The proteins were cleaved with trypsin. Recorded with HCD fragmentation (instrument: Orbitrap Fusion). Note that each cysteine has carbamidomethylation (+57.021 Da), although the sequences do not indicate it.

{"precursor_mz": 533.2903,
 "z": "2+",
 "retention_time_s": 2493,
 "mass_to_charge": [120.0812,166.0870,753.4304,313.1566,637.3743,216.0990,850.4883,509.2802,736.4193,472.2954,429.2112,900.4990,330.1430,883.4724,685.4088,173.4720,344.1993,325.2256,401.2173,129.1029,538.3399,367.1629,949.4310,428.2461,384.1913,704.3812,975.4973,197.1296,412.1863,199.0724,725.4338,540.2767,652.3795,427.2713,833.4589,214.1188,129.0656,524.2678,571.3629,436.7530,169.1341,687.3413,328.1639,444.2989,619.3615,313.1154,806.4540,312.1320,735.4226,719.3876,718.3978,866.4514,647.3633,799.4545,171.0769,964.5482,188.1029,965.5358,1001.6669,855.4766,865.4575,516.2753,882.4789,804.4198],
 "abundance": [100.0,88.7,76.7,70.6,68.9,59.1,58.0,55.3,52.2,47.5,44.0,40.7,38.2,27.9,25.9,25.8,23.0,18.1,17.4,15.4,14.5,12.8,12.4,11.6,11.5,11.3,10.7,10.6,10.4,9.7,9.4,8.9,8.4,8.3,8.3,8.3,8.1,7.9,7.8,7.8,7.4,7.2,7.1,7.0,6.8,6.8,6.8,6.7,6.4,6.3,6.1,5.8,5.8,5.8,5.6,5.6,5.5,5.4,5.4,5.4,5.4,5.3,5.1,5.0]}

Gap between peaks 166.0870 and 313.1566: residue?
Difference 147.0696, in line with phenylalanine (F) (residue mass 147.0684).

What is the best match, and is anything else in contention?
TNNVKPVFF - 99%

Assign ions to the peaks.
166.09 y1; 313.16 y2; 509.28 y4; 637.37 y5; 850.49 y7; 216.10 b2; 330.14 b3; 429.21 b4; 753.43 b7; 900.50 b8; 833.46 y7-NH3; 199.07 b2-NH3; 312.13 b3-H2O; 313.12 b3-NH3; 412.19 b4-NH3; 540.28 b5-NH3; 735.42 b7-H2O; 883.47 b8-NH3; 188.10 a2; 401.22 a4; 725.43 a7; 169.13 int(PV-CO); 197.13 int(PV); 214.12 int(NV); 325.23 int(VKP); 328.16 int(NNV); 344.20 int(PVF); 472.30 int(KPVF); 120.08 imm F

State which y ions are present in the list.
y1, y2, y4, y5 and y7.

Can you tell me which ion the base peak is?
The ion observed at m/z 120.0812 is imm F. It represents the immonium ion of phenylalanine.